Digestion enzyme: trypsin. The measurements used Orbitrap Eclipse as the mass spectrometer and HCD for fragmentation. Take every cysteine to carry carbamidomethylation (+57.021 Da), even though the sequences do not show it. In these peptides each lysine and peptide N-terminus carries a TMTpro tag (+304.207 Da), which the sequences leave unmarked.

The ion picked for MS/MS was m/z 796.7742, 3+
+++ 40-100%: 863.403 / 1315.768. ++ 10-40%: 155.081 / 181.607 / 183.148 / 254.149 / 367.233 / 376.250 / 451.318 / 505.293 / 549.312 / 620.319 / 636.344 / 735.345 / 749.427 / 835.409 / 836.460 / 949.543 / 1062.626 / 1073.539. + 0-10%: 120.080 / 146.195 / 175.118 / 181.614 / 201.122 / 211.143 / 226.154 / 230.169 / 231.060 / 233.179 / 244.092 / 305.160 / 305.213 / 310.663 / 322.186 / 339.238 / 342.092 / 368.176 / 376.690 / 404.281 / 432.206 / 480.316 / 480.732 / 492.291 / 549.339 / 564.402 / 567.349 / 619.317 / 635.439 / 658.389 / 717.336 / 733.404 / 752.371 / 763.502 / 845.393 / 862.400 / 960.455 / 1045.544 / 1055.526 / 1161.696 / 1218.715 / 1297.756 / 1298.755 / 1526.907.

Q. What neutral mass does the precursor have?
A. M = (m/z − 1.00728) × 3 = 2387.301 Da.

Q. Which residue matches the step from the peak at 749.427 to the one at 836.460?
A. Observed difference: 87.033. Matching residue: serine (S). Residue mass: 87.032.

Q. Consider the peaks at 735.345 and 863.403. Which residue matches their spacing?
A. The residue mass of glutamine (Q) is 128.059, which matches the gap of 128.058.

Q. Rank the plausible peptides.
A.
1. AEDDQPLPGVLLSLSGGLFR (near certain)

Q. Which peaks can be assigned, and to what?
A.
120.08 → immonium F
155.08 → internal PG
175.12 → y1
183.15 → internal PL-CO
201.12 → internal LS
211.14 → internal PL
231.06 → internal DD
244.09 → internal DQ
254.15 → internal PGV
305.16 → y2-NH3
305.21 → tag ion
322.19 → y2
367.23 → internal LPGV
376.25 → b1
480.32 → internal PGVLL
492.29 → y4
505.29 → b2
549.31 → y5
567.35 → internal PGVLLS
619.32 → y6-NH3
620.32 → b3
636.34 → y6
658.39 → y13++
717.34 → b4-H2O
735.35 → b4
749.43 → y7
835.41 → a5
836.46 → y8
845.39 → b5-H2O
863.40 → b5
949.54 → y9
960.46 → b6
1045.54 → a7
1055.53 → b7-H2O
1062.63 → y10
1073.54 → b7
1161.70 → y11
1218.72 → y12
1297.76 → y13-H2O
1298.76 → y13-H2O 13C
1315.77 → y13

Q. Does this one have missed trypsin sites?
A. No, none.

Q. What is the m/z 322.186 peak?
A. The peak at m/z 322.186 belongs to y2, i.e. the last 2 residues (FR), charge 1+.

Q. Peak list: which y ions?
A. y1, y2, y4, y5, y6, y7, y8, y9, y10, y11, y12 and y13.

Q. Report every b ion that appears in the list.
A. b1, b2, b3, b4, b5, b6 and b7.